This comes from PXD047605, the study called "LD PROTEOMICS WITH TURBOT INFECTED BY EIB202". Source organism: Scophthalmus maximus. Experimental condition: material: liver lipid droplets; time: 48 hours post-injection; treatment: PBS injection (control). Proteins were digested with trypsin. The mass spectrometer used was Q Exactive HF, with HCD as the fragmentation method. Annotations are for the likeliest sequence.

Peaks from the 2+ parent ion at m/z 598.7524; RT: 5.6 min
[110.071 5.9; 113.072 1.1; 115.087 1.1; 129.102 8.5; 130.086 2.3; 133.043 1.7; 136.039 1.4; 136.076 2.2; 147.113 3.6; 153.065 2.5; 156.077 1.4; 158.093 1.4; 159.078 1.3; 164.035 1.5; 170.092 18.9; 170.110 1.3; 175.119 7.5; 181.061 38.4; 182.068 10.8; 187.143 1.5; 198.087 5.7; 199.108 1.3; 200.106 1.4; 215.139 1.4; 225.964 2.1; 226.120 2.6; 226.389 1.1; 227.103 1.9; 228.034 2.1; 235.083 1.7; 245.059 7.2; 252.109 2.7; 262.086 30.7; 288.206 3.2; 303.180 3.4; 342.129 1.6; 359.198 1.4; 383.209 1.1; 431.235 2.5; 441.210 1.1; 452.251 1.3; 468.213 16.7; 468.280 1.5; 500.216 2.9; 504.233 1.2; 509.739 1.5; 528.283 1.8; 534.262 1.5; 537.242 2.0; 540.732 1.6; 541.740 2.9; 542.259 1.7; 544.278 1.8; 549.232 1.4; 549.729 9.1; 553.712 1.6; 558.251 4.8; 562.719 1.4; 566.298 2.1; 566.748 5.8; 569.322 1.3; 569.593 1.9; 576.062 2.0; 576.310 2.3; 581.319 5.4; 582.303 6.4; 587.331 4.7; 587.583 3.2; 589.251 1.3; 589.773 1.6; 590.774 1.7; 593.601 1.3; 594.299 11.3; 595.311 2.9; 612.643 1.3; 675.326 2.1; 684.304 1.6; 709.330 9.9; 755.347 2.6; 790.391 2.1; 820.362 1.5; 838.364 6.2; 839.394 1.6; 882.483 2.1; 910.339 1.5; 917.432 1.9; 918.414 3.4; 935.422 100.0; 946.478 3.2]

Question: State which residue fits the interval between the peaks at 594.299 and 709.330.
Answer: That is a gap of 115.031, so it matches aspartate (D) (residue mass 115.027).

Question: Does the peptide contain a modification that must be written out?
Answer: Yes. To be listed: oxidation on M2.

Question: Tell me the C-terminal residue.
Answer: The residue is arginine (R).

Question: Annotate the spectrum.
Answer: y1 +R at 175.119, y3 +GA at 303.180, y4 +Q at 431.235, y5 +Y at 594.299, y6 +D at 709.330, y7 +E at 838.364, y8 +P at 935.422, y8++ at 468.213, y9++ +M[+15.9949] at 541.740, b2 +NM[+15.9949] at 262.086, y1-NH3 at 158.093, y7-H2O at 820.362, b2-CH4SO at 198.087, b2-NH3 at 245.059, internal-PE-CO at 199.108, internal-PE at 227.103, internal-PED at 342.129, Imm-Y at 136.076

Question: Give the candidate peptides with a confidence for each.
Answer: NM[+15.9949]PEDYQGAR
Estimated probability: 99%

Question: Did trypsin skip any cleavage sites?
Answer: No site was missed.

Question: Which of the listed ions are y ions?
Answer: y1, y3, y4, y5, y6, y7, y8 and y9.